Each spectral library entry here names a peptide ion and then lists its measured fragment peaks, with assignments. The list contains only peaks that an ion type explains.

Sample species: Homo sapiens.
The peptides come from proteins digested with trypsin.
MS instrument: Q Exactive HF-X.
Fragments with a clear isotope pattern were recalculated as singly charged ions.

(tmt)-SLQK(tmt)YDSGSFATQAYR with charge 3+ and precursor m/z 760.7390
101.071 9 Q immonium
120.081 14 F immonium
136.076 24 Y immonium
158.093 13 y1-NH3
175.119 49 y1
230.171 90 intact tag
289.208 11 a1
301.149 7 int(ATQ)
317.203 27 b1
321.156 16 y2-NH3
338.183 6 y2
392.194 6 y3-NH3
402.292 7 a2
409.220 7 y3
430.287 19 b2
537.279 6 y4
558.346 18 b3
638.327 9 y5
709.365 9 y6
887.609 11 a4
915.604 19 b4
1000.486 13 y9
1050.674 10 a5
1078.668 10 b5
1087.519 72 y10
1193.696 100 b6
1202.547 20 y11
1280.727 8 b7
1337.750 14 b8
1365.608 19 y12
1396.788 11 a9
1406.771 16 b9-H2O
1424.782 35 b9
1543.856 16 a10
1553.841 6 b10-H2O
1571.851 34 b10
1642.889 31 b11
1725.927 17 b12-H2O
1743.938 19 b12
1833.907 6 y14-NH3
1871.997 10 b13
Match confidence: firm

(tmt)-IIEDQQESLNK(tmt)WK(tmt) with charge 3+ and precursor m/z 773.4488
101.071 4 Q immonium
230.171 100 intact tag
315.260 18 a1
343.255 27 b1
376.277 22 y1
456.340 11 b2
562.357 14 y2
585.382 10 b3
700.410 25 b4
828.469 7 b5
919.615 7 y3
956.530 4 b6
1033.659 11 y4
1085.570 10 b7
1146.744 6 y5
1233.775 12 y6
1362.819 4 y7
1490.878 4 y8
1618.940 11 y9
1863.005 6 y11
2318.340 88 precursor
Match confidence: firm